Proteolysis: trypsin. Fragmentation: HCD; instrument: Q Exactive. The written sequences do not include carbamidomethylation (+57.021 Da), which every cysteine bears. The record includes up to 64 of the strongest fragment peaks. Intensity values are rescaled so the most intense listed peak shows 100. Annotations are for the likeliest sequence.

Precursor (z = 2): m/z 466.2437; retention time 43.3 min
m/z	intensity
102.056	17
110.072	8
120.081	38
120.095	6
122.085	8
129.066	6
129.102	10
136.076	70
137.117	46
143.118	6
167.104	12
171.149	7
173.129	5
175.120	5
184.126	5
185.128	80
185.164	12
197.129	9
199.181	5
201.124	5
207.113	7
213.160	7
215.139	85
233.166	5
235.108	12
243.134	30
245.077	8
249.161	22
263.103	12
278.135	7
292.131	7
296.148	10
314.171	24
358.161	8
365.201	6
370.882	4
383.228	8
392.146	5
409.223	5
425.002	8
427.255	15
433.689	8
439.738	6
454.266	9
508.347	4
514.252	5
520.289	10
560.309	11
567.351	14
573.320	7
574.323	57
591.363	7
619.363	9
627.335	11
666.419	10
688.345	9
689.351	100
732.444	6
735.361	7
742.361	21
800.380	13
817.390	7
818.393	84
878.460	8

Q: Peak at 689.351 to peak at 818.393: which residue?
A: Subtraction gives 129.042, which matches the residue mass of glutamate (E) (129.043).

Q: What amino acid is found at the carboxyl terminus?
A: Arginine, i.e. R.

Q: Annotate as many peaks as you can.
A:
102.056,imm(E)
120.081,imm(F)
185.128,y1
215.139,a2
235.108,int DF-CO
243.134,b2
245.077,int ED
263.103,int DF
314.171,y2
358.161,b3
392.146,int EDF
427.255,y3
574.323,y4
689.351,y5
800.380,y6-H2O
818.393,y6

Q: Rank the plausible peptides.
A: IEDFLER[+10.0083], high, 99%

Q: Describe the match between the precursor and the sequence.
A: The calculated m/z comes out at 466.2416, for an error of +4.5 ppm.

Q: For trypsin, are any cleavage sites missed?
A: None present.

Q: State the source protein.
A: Small ribosomal subunit protein uS4 (RPS9, P46781, Homo sapiens), residues 102 to 108.

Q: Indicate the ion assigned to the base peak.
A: The identity of the m/z 689.351 peak is y5: the last 5 residues (DFLER), charge 1+.